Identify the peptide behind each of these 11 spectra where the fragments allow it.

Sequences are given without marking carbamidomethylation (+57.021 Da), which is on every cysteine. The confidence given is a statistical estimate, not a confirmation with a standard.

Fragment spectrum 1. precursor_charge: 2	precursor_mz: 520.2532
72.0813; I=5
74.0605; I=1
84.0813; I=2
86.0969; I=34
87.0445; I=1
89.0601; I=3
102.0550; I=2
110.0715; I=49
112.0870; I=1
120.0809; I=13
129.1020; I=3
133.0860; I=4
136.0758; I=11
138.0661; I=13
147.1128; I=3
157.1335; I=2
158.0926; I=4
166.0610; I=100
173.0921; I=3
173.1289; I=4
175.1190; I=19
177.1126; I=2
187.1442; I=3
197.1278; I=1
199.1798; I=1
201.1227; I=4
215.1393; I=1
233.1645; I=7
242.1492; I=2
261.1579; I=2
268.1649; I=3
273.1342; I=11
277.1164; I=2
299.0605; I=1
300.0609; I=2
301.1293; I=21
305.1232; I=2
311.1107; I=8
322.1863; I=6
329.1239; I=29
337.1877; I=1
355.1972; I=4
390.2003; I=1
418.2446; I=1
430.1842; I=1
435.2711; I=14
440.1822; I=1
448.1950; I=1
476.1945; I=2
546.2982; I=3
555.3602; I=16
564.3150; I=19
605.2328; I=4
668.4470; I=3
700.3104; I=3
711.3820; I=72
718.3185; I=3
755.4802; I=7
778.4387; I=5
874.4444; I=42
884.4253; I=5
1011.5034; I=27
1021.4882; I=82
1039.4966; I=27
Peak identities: y1 +R (175.1190), y2 +F (322.1863), y3 +L (435.2711), y4 +E (564.3150), y5 +F (711.3820), y6 +Y (874.4444), b1 +[Formyl]-H (166.0610), b2 +Y (329.1239), b3 +F (476.1945), b4 +E (605.2328), b5 +L (718.3185), y1-NH3 (158.0926), y3-NH3 (418.2446), y4-H2O (546.2982), b2-H2O (311.1107), b5-H2O (700.3104), a1 (138.0661), a2 (301.1293), a3 (448.1950), precursor (1039.4966), int LF-CO (233.1645), int LF (261.1579), int FE (277.1164), int FEL (390.2003), int YFE (440.1822), imm(L/I) (86.0969), imm(E) (102.0550), imm(H) (110.0715), imm(R-NH3) (112.0870), imm(F) (120.0809), imm(Y) (136.0758)
Best match: [Formyl]-HYFELFR
Certainty: 0.90

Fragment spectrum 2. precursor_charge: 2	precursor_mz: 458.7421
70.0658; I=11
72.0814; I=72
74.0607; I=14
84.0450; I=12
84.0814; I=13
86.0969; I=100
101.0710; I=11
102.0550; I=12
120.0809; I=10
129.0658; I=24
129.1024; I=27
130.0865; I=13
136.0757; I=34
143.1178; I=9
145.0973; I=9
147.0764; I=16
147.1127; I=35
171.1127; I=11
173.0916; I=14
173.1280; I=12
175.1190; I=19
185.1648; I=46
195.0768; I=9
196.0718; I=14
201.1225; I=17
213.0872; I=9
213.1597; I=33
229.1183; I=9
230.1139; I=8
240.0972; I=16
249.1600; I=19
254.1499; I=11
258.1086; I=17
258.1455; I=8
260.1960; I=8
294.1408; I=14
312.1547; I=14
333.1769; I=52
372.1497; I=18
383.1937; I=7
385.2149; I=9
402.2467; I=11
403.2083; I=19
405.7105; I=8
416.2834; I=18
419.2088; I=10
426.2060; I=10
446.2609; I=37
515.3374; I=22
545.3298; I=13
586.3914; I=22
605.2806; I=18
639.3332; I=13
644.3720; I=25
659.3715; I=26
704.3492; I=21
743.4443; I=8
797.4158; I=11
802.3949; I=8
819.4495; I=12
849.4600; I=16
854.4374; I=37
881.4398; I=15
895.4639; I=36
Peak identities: y1 +K (147.1127), y3 +GE (333.1769), y4 +L (446.2609), y5 +V (545.3298), y6 +N (659.3715), b2 +[Formyl]-TQ (258.1086), b3 +N (372.1497), y1-H2O (129.1024), y1-NH3 (130.0865), y2-H2O (258.1455), y7-H2O(2+) (385.2149), b2-H2O (240.0972), a1 (102.0550), a2 (230.1139), imm(V) (72.0814), imm(T) (74.0607), imm(E-H2O) (84.0450), imm(K-NH3) (84.0814), imm(L/I) (86.0969), imm(Q) (101.0710)
Best match: [Formyl]-TQNVLGEK
Certainty: 0.85

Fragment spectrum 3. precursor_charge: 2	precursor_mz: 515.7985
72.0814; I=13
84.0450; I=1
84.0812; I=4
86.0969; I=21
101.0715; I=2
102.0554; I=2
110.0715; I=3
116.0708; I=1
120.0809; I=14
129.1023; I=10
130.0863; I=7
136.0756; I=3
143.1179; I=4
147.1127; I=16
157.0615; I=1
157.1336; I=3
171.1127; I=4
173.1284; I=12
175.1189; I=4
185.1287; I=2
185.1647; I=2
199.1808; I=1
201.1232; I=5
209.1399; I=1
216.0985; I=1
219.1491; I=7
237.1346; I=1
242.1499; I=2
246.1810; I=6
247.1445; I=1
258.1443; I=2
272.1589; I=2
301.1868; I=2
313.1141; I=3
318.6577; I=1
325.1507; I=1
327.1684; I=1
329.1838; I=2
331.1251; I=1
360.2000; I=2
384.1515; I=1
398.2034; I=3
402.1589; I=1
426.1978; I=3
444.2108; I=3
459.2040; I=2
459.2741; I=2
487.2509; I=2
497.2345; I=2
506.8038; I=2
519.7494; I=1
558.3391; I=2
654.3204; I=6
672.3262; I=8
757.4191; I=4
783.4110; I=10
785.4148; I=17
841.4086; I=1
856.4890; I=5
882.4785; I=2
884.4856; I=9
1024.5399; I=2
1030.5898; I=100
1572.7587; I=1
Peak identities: y1 +K (147.1127), y2 +V (246.1810), b6 (672.3262), b7 +L (785.4148), b8 +V (884.4856), y1-H2O (129.1023), y1-NH3 (130.0863), b6-H2O (654.3204), a7 (757.4191), a8 (856.4890), precursor (1030.5898), imm(V) (72.0814), imm(E-H2O) (84.0450), imm(K-NH3) (84.0812), imm(L/I) (86.0969), imm(E) (102.0554)
Best match: [Formyl]-RIAESSLVK
Certainty: 0.15
Next best: RIAESS[Formyl]LVK 0.10; RIAES[Formyl]SLVK 0.10
The peaks do not settle the modification site.

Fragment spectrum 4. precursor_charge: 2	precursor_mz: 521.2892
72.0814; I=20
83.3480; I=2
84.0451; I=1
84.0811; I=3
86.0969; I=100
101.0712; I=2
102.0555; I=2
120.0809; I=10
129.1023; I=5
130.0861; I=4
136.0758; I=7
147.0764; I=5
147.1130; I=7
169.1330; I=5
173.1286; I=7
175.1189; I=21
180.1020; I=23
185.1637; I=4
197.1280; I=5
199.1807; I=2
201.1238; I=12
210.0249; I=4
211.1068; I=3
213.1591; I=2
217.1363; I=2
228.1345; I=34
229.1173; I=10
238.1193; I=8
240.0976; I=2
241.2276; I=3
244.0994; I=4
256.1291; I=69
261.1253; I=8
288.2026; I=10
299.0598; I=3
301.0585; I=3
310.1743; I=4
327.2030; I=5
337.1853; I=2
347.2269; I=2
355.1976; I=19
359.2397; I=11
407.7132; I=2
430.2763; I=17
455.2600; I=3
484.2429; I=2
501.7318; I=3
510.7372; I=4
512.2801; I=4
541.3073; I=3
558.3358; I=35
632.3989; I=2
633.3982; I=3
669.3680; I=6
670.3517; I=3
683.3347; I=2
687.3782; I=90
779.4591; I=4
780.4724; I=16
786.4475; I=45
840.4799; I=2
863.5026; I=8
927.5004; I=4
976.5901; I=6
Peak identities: y1 +R (175.1189), y2 +I (288.2026), y3 +A (359.2397), y4 +A (430.2763), y5 +Q (558.3358), y6 +E (687.3782), y7 +V (786.4475), b2 +[Formyl]-NI (256.1291), b3 +V (355.1976), b4 +E (484.2429), b6 +QA (683.3347), y5-NH3 (541.3073), y6-H2O (669.3680), y6-NH3 (670.3517), b2-H2O (238.1193), b3-H2O (337.1853), a2 (228.1345), a3 (327.2030), precursor-H2O(2+) (512.2801), int IV-CO (185.1637), int VE-CO (201.1238), int VE-H2O (211.1068), int IV (213.1591), int VE (229.1173), imm(V) (72.0814), imm(E-H2O) (84.0451), imm(L/I) (86.0969), imm(Q) (101.0712), imm(E) (102.0555)
Best match: [Formyl]-NIVEQAAIR
Certainty: 0.85

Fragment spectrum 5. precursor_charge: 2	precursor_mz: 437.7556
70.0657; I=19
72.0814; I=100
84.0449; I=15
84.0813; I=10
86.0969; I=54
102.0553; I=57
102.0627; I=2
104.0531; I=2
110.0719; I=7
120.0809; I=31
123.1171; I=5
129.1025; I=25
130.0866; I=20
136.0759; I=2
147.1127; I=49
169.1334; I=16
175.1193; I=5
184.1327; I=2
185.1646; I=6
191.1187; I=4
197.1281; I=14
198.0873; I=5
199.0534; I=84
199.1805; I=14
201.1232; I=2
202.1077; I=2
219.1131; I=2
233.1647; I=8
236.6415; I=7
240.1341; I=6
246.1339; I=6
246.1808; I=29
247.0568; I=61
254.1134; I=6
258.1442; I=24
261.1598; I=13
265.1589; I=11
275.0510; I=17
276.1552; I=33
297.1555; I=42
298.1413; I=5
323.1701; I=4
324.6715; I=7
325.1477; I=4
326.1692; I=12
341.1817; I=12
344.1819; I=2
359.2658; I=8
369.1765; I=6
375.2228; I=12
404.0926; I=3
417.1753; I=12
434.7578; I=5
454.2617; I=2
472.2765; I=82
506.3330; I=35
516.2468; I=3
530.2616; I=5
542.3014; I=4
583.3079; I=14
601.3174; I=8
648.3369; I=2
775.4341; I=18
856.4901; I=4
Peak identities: y1 +K (147.1127), y2 +V (246.1808), y3 +I (359.2658), y4 +F (506.3330), y7 +D[Dehydrated]TA (775.4341), b3 +VD[Dehydrated]T (298.1413), b4 +A (369.1765), b5 +F (516.2468), y1-H2O (129.1025), y1-NH3 (130.0866), a4 (341.1817), int D[Dehydrated]TAF (417.1753), imm(V) (72.0814), imm(K-NH3) (84.0813), imm(L/I) (86.0969), imm(F) (120.0809)
Best match: VD[Dehydrated]TAFIVK
Certainty: 0.65
Next best: VDT[Dehydrated]AFIVK 0.20
The peaks do not settle the modification site.

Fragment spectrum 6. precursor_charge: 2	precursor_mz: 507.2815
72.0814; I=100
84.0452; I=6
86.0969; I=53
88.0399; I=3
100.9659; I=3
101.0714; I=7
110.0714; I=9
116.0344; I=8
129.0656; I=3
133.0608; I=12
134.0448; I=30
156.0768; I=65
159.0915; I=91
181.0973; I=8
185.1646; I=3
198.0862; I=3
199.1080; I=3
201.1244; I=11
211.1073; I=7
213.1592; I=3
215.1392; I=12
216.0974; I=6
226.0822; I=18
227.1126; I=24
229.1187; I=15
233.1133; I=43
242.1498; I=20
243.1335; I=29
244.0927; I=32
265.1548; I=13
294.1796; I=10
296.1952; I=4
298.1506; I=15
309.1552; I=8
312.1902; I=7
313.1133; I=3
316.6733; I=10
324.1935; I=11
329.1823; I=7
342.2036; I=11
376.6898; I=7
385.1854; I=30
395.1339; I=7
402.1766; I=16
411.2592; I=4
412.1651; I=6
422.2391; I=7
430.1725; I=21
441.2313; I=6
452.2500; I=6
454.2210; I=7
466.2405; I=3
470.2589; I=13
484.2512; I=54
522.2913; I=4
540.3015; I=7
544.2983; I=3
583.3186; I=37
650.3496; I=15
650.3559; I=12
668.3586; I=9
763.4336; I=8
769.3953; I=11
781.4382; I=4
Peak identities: y1 +D (134.0448), y2 +V (233.1133), y5 +PTI (544.2983), b2 +EV (229.1187), b3 +I (342.2036), b4 +Q (470.2589), b6 +PT (668.3586), b7 +I (781.4382), y1-H2O (116.0344), b2-H2O (211.1073), b3-H2O (324.1935), b4-H2O (452.2500), b6-H2O (650.3496), b7-H2O (763.4336), a2 (201.1244), int PTI-H2O (294.1796), int PTI (312.1902), int PTIV (411.2592), imm(V) (72.0814), imm(E-H2O) (84.0452), imm(L/I) (86.0969), imm(D) (88.0399), imm(Q) (101.0714)
Best match: EVIQPTIVD
Certainty: 0.99

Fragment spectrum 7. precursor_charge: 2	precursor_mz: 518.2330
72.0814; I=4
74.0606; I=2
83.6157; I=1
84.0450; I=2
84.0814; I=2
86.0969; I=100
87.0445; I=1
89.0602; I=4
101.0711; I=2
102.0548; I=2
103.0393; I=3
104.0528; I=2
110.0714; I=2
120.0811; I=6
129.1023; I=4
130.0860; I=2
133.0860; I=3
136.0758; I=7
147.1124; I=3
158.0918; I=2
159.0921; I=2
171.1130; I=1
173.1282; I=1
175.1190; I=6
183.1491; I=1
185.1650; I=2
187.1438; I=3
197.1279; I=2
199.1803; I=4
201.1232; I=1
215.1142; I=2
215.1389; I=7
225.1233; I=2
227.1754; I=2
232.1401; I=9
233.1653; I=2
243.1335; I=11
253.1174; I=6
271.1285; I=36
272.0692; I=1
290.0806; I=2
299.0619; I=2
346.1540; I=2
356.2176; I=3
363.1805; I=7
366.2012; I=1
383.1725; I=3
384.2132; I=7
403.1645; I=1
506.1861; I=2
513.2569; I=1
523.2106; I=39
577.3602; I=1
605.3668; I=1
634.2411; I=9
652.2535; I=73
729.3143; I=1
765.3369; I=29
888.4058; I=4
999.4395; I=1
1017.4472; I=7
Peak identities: y1 +R (175.1190), y2 +G (232.1401), y3 +M (363.1805), y4 +C (523.2106), y5 +E (652.2535), y6 +L (765.3369), y6(2+) (383.1725), b2 +[Formyl]-EL (271.1285), b3 +L (384.2132), b4 +E (513.2569), y1-NH3 (158.0918), y2-NH3 (215.1142), y3-NH3 (346.1540), y4-NH3 (506.1861), y5-H2O (634.2411), b2-H2O (253.1174), b3-H2O (366.2012), a2 (243.1335), a3 (356.2176), int LL-CO (199.1803), int LL (227.1754), int EC-H2O (272.0692), int EC (290.0806), int LEC (403.1645), imm(E-H2O) (84.0450), imm(L/I) (86.0969), imm(E) (102.0548), imm(M) (104.0528)
Best match: [Formyl]-ELLECMGR
Certainty: 0.75

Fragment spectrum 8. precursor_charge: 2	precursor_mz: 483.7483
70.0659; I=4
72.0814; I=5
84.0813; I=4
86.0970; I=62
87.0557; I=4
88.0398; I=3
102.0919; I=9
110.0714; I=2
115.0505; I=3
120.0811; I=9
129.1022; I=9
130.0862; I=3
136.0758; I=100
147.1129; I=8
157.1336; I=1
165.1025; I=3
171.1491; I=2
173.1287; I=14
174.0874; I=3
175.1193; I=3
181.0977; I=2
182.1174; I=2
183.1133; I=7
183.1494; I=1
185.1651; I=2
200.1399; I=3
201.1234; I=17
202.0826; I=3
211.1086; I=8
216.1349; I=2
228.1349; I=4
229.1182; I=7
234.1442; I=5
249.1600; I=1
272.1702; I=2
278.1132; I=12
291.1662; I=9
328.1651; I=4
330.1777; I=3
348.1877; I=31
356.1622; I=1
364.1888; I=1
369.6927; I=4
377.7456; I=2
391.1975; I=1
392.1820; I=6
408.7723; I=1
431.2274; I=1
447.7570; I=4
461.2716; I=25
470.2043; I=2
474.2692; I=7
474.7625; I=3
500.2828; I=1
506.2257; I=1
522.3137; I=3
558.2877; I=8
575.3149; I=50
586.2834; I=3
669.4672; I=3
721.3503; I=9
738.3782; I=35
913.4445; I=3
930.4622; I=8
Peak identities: y1 +K (147.1129), y2 +S (234.1442), y3 +G (291.1662), y4 +G (348.1877), y5 +L (461.2716), y6 +N (575.3149), y7 +Y (738.3782), y7(2+) (369.6927), b2 +[Formyl]-SL (229.1182), b3 +Y (392.1820), b4 +N (506.2257), y1-H2O (129.1022), y1-NH3 (130.0862), y2-H2O (216.1349), y4-H2O (330.1777), y6-NH3 (558.2877), y7-NH3 (721.3503), b2-H2O (211.1086), a1 (88.0398), a2 (201.1234), a3 (364.1888), int GG (115.0505), int NL-CO (200.1399), int GGS (202.0826), int NL (228.1349), int YN (278.1132), int LYN (391.1975), imm(K-NH3) (84.0813), imm(L/I) (86.0970), imm(N) (87.0557), imm(Y) (136.0758)
Best match: [Formyl]-SLYNLGGSK
Certainty: 0.80
Next best: S[Formyl]LYNLGGSK 0.10
The peaks do not settle the modification site.

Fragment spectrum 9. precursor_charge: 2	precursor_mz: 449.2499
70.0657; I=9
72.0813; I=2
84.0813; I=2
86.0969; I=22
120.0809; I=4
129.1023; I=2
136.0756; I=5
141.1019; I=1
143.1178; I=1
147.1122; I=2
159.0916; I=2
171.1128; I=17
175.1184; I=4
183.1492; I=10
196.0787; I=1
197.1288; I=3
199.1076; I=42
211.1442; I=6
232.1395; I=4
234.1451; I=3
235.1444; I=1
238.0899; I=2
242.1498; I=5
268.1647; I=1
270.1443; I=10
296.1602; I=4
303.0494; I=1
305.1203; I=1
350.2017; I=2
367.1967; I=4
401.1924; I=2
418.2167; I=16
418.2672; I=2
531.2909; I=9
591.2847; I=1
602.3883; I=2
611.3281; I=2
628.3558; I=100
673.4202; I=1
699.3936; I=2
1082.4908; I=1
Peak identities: y1 +R (175.1184), y2 +G (232.1395), y3 +W (418.2167), y5 +PL (628.3558), y6 +A (699.3936), y6(2+) (350.2017), b2 +[Formyl]-GL (199.1076), b3 +A (270.1443), b4 +P (367.1967), y3-NH3 (401.1924), y5-NH3 (611.3281), a2 (171.1128), a3 (242.1498), int PL-CO (183.1492), int PL (211.1442), imm(P) (70.0657), imm(L/I) (86.0969), imm(W) (159.0916)
Best match: [Formyl]-GLAPLWGR
Certainty: 0.85

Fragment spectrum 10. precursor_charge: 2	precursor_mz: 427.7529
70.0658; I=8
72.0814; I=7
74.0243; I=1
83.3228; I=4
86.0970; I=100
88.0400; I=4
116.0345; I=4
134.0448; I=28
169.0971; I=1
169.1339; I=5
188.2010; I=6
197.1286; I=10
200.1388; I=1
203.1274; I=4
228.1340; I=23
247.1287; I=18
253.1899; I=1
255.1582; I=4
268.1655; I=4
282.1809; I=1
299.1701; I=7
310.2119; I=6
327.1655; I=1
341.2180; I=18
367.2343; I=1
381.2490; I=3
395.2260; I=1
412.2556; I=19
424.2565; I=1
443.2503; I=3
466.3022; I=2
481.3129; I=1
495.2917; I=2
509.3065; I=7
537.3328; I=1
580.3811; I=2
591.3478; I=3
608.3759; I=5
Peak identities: y1 +D (134.0448), y2 +L (247.1287), y4 +PV (443.2503), b2 +IN (228.1340), b3 +I (341.2180), b4 +A (412.2556), b5 +P (509.3065), b6 +V (608.3759), y1-H2O (116.0345), b4-NH3 (395.2260), b6-NH3 (591.3478), a2 (200.1388), a5 (481.3129), a6 (580.3811), int AP (169.0971), int PV-CO (169.1339), int PV (197.1286), int APV (268.1655), int IAP (282.1809), int NIA (299.1701), int PVL (310.2119), int IAPV (381.2490), imm(P) (70.0658), imm(V) (72.0814), imm(L/I) (86.0970), imm(D) (88.0400)
Best match: INIAPVLD
Certainty: 0.99

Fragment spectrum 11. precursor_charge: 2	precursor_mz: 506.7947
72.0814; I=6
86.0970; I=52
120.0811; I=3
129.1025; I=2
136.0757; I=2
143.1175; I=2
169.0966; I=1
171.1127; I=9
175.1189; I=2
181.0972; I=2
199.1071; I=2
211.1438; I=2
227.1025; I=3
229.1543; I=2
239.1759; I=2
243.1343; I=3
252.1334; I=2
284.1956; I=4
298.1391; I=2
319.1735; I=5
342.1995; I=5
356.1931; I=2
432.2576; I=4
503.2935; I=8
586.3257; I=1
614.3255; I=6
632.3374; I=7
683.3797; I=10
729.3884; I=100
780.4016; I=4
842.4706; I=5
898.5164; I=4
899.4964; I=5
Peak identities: y1 +R (175.1189), y3 +SG (319.1735), y4 +I (432.2576), y5 +A (503.2935), y6 +T[Formyl] (632.3374), y7 +P (729.3884), y8 +L (842.4706), y9 +G (899.4964), b2 +LG (171.1127), b3 +L (284.1956), y6-H2O (614.3255), y7-H2O(2+) (356.1931), a2 (143.1175), int PT[Formyl]-CO (199.1071), int LP (211.1438), int PT[Formyl] (227.1025), int PT[Formyl]A (298.1391), imm(L/I) (86.0970)
Best match: LGLPT[Formyl]AISGR
Certainty: 0.90

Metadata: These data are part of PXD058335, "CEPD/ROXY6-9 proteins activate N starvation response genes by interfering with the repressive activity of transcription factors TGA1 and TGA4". Sample from Arabidopsis thaliana. The digestion used trypsin. Note that the instrument was Q Exactive HF. Fragment peaks have been charge-reduced to 1+ wherever their charge could be determined.